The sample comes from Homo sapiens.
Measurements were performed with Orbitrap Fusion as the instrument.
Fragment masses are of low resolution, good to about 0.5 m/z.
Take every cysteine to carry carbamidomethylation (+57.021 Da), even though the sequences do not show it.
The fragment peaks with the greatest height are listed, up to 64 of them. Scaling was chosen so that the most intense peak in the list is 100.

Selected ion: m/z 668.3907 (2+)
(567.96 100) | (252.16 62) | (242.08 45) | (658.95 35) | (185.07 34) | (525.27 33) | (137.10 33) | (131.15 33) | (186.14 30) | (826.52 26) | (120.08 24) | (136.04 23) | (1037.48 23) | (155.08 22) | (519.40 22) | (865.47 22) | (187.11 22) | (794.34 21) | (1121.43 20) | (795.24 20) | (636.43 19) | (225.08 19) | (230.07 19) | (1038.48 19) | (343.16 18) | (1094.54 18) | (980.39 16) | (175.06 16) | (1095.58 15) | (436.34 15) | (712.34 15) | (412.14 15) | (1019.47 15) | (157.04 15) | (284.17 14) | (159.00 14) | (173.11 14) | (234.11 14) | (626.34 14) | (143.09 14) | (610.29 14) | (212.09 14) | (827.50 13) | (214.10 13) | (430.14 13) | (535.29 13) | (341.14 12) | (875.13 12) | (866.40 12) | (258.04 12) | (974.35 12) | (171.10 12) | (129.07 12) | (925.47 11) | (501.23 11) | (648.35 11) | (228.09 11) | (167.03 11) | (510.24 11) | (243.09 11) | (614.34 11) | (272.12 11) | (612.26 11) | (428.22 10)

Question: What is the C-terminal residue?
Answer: Residue: lysine (K).

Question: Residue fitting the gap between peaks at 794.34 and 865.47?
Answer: Measured gap 71.13 versus residue mass 71.04: a match to alanine (A).

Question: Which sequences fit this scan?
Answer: LQTQASATVAIPK[Label:13C(6)15N(2)] (99%)

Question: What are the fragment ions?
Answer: 137.10 -> y1-18, 155.08 -> y1, 214.10 -> a2, 225.08 -> b2-17, 234.11 -> y2-18, 242.08 -> b2, 252.16 -> y2, 343.16 -> b3, 436.34 -> y4, 525.27 -> b5-17, 535.29 -> y5, 612.26 -> b6-17, 636.43 -> y6, 658.95 -> prec-18^2, 794.34 -> y8, 865.47 -> y9, 866.40 -> y9 M+1, 1094.54 -> y11, 1095.58 -> y11 M+1

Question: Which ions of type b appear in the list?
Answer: b2 and b3.

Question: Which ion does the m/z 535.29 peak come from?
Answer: Assignment for m/z 535.29: y5, i.e. the last 5 residues (VAIPK), charge 1+.